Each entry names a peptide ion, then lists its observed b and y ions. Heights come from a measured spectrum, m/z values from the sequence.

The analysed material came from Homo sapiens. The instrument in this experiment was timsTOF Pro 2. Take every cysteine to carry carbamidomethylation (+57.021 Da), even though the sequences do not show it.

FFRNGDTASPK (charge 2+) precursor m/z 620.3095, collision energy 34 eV
244.166 51 y_2
331.198 79 y_3
503.282 44 y_5
565.288 99 b_4
622.310 25 b_5
737.337 100 b_6
838.384 30 b_7
909.421 56 b_8
945.475 39 y_9
996.453 65 b_9
1093.506 22 b_10

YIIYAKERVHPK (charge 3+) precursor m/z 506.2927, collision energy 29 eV
244.166 19 y_2
277.155 8 b_2
381.224 15 y_3
383.222 7 y_6^2
390.239 7 b_3
447.269 15 y_7^2
480.293 5 y_4
482.788 22 y_8^2
519.293 3 b_8^2
564.320 34 y_9^2
568.827 7 b_9^2
620.862 100 y_10^2
624.339 2 b_5
636.394 18 y_5
637.356 4 b_10^2
677.404 33 y_11^2
765.437 15 y_6
881.477 9 b_7
893.532 9 y_7
964.569 22 y_8
1127.632 8 y_9
1136.646 2 b_9
1240.716 1 y_10

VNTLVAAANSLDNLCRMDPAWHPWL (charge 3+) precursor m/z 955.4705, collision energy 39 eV
315.166 100 b_3
415.234 10 y_3
428.250 39 b_4
453.735 78 y_7^2
527.319 11 b_5
598.356 37 b_6
654.819 51 y_10^2
669.393 44 b_7
740.430 60 b_8
905.911 80 y_14^2
906.462 52 y_7
1054.589 27 b_11
1098.509 46 y_18^2
1134.028 41 y_19^2
1169.546 49 y_20^2
1219.081 35 y_21^2
1275.623 40 y_22^2
1326.146 49 y_23^2

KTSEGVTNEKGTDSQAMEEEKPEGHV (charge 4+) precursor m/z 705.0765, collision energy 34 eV
312.167 65 y_3
441.209 50 y_4
527.246 84 y_9^2
538.262 89 y_5
592.766 67 y_10^2
602.314 65 b_6
666.357 64 y_6
674.323 49 b_13^2
703.362 71 b_7
717.839 75 b_14^2
735.830 96 y_13^2
795.400 81 y_7
817.387 100 b_16^2
817.405 17 b_8
872.378 99 y_16^2
882.907 7 b_17^2
924.442 72 y_8
936.426 67 y_17^2
946.448 57 b_9
1053.485 27 y_9
1076.471 39 b_20^2
1108.492 73 y_20^2
1140.518 85 b_21^2
1184.525 23 y_10
1255.562 59 y_11

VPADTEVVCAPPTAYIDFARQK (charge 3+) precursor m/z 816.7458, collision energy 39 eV
383.193 54 b_4
502.310 29 y_4
556.298 68 y_9^2
613.283 98 b_6
649.378 47 y_5
655.349 57 y_11^2
703.875 87 y_12^2
712.351 100 b_7
739.394 64 y_13^2
764.405 76 y_6
811.420 96 b_8
819.409 40 y_14^2
868.943 37 y_15^2
877.489 41 y_7
918.477 45 y_16^2
971.450 63 b_9
1033.522 34 y_18^2
1040.552 83 y_8
1042.487 51 b_10
1091.036 62 y_19^2
1111.589 34 y_9
1126.554 5 y_20^2
1175.081 64 y_21^2
1309.690 33 y_11
1406.743 52 y_12
1637.810 24 y_14

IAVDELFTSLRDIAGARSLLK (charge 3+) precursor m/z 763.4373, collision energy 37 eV
284.197 47 b_3
399.224 47 b_4
460.313 39 y_4
522.314 37 y_10^2
528.266 18 b_5
600.365 20 y_11^2
616.414 25 y_5
623.346 43 b_11^2
641.350 31 b_6
656.907 46 y_12^2
680.859 26 b_12^2
700.423 48 y_13^2
744.473 28 y_7
750.946 50 y_14^2
788.419 20 b_7
815.510 18 y_8
824.481 54 y_15^2
881.023 100 y_16^2
928.594 51 y_9
945.544 43 y_17^2
1003.057 51 y_18^2
1043.621 31 y_10
1052.592 74 y_19^2
1071.599 31 b_20^2
1088.110 78 y_20^2
1089.583 17 b_10

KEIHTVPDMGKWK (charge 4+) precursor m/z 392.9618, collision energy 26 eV
325.178 72 y_5^2
333.192 71 y_2
371.229 42 b_3
403.232 28 b_7^2
431.218 41 y_7^2
460.745 29 b_8^2
461.287 24 y_3
480.752 34 y_8^2
508.288 26 b_4
518.309 100 y_4
609.336 26 b_5
649.349 19 y_5
708.404 22 b_6
764.376 38 y_6
861.429 21 y_7
920.484 21 b_8

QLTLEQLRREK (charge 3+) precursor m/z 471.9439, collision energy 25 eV
242.150 28 b_2
415.254 26 y_6^2
479.775 32 y_7^2
536.317 38 y_8^2
585.324 27 b_5
586.841 100 y_9^2
634.359 25 b_10^2
643.383 19 y_10^2

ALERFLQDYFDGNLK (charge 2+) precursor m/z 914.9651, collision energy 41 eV
260.197 15 y_2
374.240 6 y_3
431.261 64 y_4
470.272 29 b_4
546.288 17 y_5
617.341 23 b_5
693.357 14 y_6
730.425 26 b_6
856.420 100 y_7
858.483 19 b_7
971.447 42 y_8
973.510 64 b_8
1099.505 8 y_9
1136.573 17 b_9
1212.589 15 y_10
1283.642 35 b_10
1359.658 19 y_11
1398.669 42 b_11
1455.690 21 b_12
1569.733 13 b_13
1682.817 11 b_14

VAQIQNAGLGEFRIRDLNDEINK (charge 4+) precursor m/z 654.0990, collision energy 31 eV
261.156 12 y_2
299.171 19 b_3
374.240 20 y_3
412.255 21 b_4
503.282 17 y_4
540.314 15 b_5
654.357 100 b_6
693.378 19 y_11^2
766.913 26 y_12^2
845.436 9 y_7
859.945 14 y_14^2
980.516 11 y_17^2
1037.537 20 y_18^2
1177.117 17 b_21^2